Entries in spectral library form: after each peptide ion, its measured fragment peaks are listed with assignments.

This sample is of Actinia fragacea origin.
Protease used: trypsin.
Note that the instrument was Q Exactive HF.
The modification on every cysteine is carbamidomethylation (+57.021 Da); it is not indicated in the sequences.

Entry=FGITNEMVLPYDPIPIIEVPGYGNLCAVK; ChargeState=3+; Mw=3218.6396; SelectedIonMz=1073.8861
| m/z | Rel. Int. | Annotation |
| ----- | ----- | ----- |
| 120.080 | 4 | immonium F |
| 147.112 | 5 | y1 |
| 155.081 | 3 | internal PG |
| 183.149 | 26 | internal LP-CO |
| 211.143 | 31 | internal LP |
| 243.097 | 3 |  |
| 243.133 | 8 | internal IE |
| 298.175 | 3 |  |
| 324.227 | 14 | internal IPI |
| 342.201 | 3 | internal IEV |
| 370.105 | 4 |  |
| 376.149 | 19 | internal PYD |
| 425.275 | 5 |  |
| 441.143 | 8 |  |
| 453.269 | 34 | internal PIIE |
| 473.203 | 5 | internal PYDP |
| 477.246 | 6 | y4 |
| 524.341 | 5 |  |
| 539.770 | 15 | y10++ |
| 552.337 | 14 | internal PIIEV |
| 558.290 | 4 |  |
| 575.247 | 3 |  |
| 586.284 | 13 | internal PYDPI |
| 602.291 | 5 | internal PGYGNL |
| 645.286 | 3 | b6-NH3 |
| 662.312 | 4 | b6 |
| 699.369 | 7 |  |
| 704.378 | 3 | y6 |
| 739.350 | 3 |  |
| 761.393 | 10 | y7 |
| 762.319 | 3 |  |
| 776.325 | 3 | b7-NH3 |
| 793.352 | 5 | b7 |
| 796.418 | 4 |  |
| 815.435 | 3 | y15++ |
| 833.359 | 4 |  |
| 857.387 | 3 |  |
| 874.400 | 4 |  |
| 875.396 | 8 | b8-NH3 |
| 892.420 | 13 | b8 |
| 924.455 | 4 | y8 |
| 932.426 | 11 |  |
| 960.486 | 4 |  |
| 977.503 | 4 | a9 |
| 981.479 | 8 | y9 |
| 987.491 | 4 | b9-H2O |
| 988.481 | 6 | b9-NH3 |
| 1005.504 | 20 | b9 |
| 1038.550 | 6 |  |
| 1061.510 | 4 | y10-NH3 |
| 1078.531 | 100 | y10 |
| 1177.599 | 10 | y11 |
| 1179.032 | 3 |  |
| 1231.647 | 3 |  |
| 1306.642 | 8 | y12 |
| 1312.714 | 3 |  |
| 1313.721 | 4 |  |
| 1380.639 | 4 | b12 |
| 1419.726 | 6 | y13 |
| 1590.784 | 5 | b14 |
| 1591.785 | 6 | b14 M+1 |
| 1629.874 | 9 | y15 |
| 1630.881 | 12 | y15 M+1 |
| 1650.731 | 3 |  |
Probability: 0.99

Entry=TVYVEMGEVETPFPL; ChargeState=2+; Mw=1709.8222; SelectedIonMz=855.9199
| m/z | Rel. Int. | Annotation |
| ----- | ----- | ----- |
| 102.055 | 2 | immonium E |
| 120.081 | 3 | immonium F |
| 136.075 | 6 | immonium Y |
| 147.112 | 1 |  |
| 159.091 | 1 |  |
| 173.128 | 6 | a2 |
| 174.058 | 1 |  |
| 183.148 | 2 |  |
| 187.070 | 2 | internal GE |
| 199.070 | 1 |  |
| 201.123 | 8 | b2 |
| 212.102 | 1 |  |
| 213.086 | 2 |  |
| 217.133 | 6 | internal PF-CO |
| 229.119 | 3 | internal VE |
| 229.154 | 100 | y2 |
| 235.143 | 2 | internal VY-CO |
| 245.128 | 4 | internal PF |
| 246.090 | 1 |  |
| 263.138 | 5 | internal VY |
| 286.139 | 1 | internal GEV |
| 303.100 | 2 |  |
| 312.155 | 2 | internal VET-H2O |
| 318.110 | 2 | internal EMG |
| 319.164 | 1 |  |
| 330.164 | 2 | internal VET |
| 331.179 | 1 |  |
| 346.175 | 3 | b3-H2O |
| 364.185 | 9 | b3 |
| 372.121 | 2 |  |
| 376.222 | 3 | y3 |
| 392.180 | 4 | internal YVE |
| 417.180 | 1 | internal VEMG |
| 429.141 | 2 |  |
| 435.258 | 1 | a4 |
| 463.253 | 3 | b4 |
| 473.274 | 6 | y4 |
| 475.216 | 2 | internal ETPF |
| 493.229 | 1 |  |
| 500.215 | 1 |  |
| 528.210 | 1 |  |
| 546.221 | 3 |  |
| 574.278 | 3 |  |
| 574.331 | 2 |  |
| 592.295 | 4 | b5 |
| 629.259 | 2 |  |
| 705.324 | 2 | b6-H2O |
| 709.284 | 2 |  |
| 723.332 | 2 | b6 |
| 762.345 | 2 | b7-H2O |
| 780.358 | 2 | b7 |
| 789.429 | 1 |  |
| 792.323 | 1 |  |
| 808.348 | 2 |  |
| 891.388 | 4 | b8-H2O |
| 902.510 | 1 |  |
| 909.398 | 5 | b8 |
| 990.457 | 2 | b9-H2O |
| 1008.468 | 2 | b9 |
| 1020.430 | 1 |  |
| 1122.603 | 2 |  |
| 1193.639 | 2 |  |
| 1240.651 | 2 |  |
| 1353.739 | 1 |  |
Probability: 0.99

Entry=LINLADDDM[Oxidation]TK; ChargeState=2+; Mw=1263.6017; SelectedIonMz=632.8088
| m/z | Rel. Int. | Annotation |
| ----- | ----- | ----- |
| 129.102 | 4 | y1-H2O |
| 136.075 | 2 |  |
| 141.065 | 2 |  |
| 147.112 | 3 | y1 |
| 155.117 | 2 |  |
| 157.133 | 3 | internal LA-CO |
| 169.060 | 2 |  |
| 175.118 | 2 |  |
| 183.112 | 5 |  |
| 185.128 | 3 | internal LA |
| 186.087 | 12 |  |
| 199.180 | 100 | a2 |
| 200.139 | 30 | internal IN-CO |
| 211.107 | 2 |  |
| 211.240 | 2 |  |
| 227.175 | 35 | b2 |
| 228.134 | 20 | internal IN |
| 248.160 | 3 | y2 |
| 254.149 | 2 |  |
| 296.196 | 2 |  |
| 299.171 | 7 | internal NLA |
| 331.196 | 5 | y3-CH4SO |
| 341.217 | 46 | b3 |
| 367.233 | 2 |  |
| 369.212 | 2 |  |
| 395.195 | 9 | y3 |
| 412.254 | 3 | internal INLA |
| 426.307 | 4 | a4 |
| 446.223 | 5 | y4-CH4SO |
| 454.300 | 2 | b4 |
| 480.315 | 2 |  |
| 493.123 | 2 | internal DDDM[Oxidation] |
| 505.279 | 2 |  |
| 510.220 | 11 | y4 |
| 511.214 | 2 | y9-NH3++ |
| 561.250 | 6 | y5-CH4SO |
| 564.159 | 2 |  |
| 625.247 | 15 | y5 |
| 644.245 | 2 |  |
| 676.276 | 13 | y6-CH4SO |
| 691.378 | 3 |  |
| 722.266 | 2 | y6-H2O |
| 740.273 | 25 | y6 |
| 747.312 | 26 | y7-CH4SO |
| 793.300 | 4 | y7-H2O |
| 811.311 | 60 | y7 |
| 837.417 | 2 |  |
| 849.448 | 5 |  |
| 850.448 | 7 |  |
| 860.397 | 11 | y8-CH4SO |
| 906.380 | 2 | y8-H2O |
| 924.395 | 16 | y8 |
| 934.378 | 3 |  |
| 957.414 | 6 |  |
| 964.475 | 6 |  |
| 965.476 | 12 |  |
| 974.439 | 37 | y9-CH4SO |
| 977.498 | 3 |  |
| 1020.423 | 3 | y9-H2O |
| 1021.412 | 11 | y9-NH3 |
| 1038.437 | 48 | y9 |
| 1078.563 | 5 |  |
| 1087.530 | 2 |  |
| 1151.520 | 3 | y10 |
Probability: 0.99